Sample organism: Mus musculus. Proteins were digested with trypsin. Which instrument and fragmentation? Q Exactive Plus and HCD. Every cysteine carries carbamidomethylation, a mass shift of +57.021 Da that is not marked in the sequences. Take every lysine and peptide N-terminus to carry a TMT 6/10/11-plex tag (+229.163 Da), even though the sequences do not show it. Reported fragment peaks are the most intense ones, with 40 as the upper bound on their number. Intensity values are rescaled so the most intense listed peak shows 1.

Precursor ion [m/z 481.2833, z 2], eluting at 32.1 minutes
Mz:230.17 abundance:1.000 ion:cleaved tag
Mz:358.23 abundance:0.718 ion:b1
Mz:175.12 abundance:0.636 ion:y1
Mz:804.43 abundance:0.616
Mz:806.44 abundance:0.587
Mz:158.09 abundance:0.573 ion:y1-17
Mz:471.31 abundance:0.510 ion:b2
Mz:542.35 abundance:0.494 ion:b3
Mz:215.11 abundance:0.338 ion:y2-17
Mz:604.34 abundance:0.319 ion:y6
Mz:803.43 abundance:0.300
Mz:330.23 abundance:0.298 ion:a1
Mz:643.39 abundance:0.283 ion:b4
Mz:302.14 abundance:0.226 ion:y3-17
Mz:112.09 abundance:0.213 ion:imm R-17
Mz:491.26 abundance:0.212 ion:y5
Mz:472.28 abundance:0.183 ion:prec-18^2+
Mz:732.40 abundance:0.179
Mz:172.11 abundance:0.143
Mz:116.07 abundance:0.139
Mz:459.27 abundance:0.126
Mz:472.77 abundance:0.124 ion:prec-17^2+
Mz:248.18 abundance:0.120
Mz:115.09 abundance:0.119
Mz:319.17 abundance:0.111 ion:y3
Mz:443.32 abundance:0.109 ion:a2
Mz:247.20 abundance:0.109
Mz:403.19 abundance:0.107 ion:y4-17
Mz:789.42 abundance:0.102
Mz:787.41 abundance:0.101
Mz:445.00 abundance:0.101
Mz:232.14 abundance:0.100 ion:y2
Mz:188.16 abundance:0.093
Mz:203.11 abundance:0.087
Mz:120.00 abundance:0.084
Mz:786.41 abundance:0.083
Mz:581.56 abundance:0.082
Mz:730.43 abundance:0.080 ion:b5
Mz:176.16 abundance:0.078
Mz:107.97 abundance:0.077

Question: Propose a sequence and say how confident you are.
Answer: {"QLATSGR": "99%"}

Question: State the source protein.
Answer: Nonsense-mediated mRNA decay factor SMG5 (Smg5, Q6ZPY2), residues 874 to 880.

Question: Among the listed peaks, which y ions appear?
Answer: y1, y2, y3, y5 and y6.

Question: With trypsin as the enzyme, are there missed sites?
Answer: No missed sites.

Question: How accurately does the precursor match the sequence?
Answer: Error -3.6 ppm vs. calculated m/z 481.2850.